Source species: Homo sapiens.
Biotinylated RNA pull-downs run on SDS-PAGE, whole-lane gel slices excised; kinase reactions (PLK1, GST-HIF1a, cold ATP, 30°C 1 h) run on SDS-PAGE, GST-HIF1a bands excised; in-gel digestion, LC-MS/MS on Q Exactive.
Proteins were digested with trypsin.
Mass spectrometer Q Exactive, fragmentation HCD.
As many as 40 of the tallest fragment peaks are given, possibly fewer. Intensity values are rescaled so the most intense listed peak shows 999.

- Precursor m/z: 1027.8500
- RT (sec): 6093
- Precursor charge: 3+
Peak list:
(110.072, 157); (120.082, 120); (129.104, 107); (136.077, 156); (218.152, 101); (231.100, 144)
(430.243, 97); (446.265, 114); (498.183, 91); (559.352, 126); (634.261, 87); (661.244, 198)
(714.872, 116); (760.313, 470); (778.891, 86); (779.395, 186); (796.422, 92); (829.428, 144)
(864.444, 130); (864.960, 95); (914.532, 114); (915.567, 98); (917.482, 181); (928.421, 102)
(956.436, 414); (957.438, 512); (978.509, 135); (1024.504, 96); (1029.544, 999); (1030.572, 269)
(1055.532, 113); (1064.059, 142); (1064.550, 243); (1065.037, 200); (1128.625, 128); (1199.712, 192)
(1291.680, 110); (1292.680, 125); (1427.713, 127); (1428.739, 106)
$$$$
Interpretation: [+43.0058]-MADHYVPVPGGPNNNNYANVELILDIAK (prob. 0.35)
What each peak is:
m/z 760.313: b6+
m/z 956.436: b8+
m/z 661.244: b5+
m/z 110.072: H immonium
m/z 136.077: Y immonium
m/z 559.352: y5+
m/z 1292.680: y24++
m/z 446.265: y4+
m/z 129.104: y1-H2O+
m/z 218.152: y2+
m/z 498.183: b4+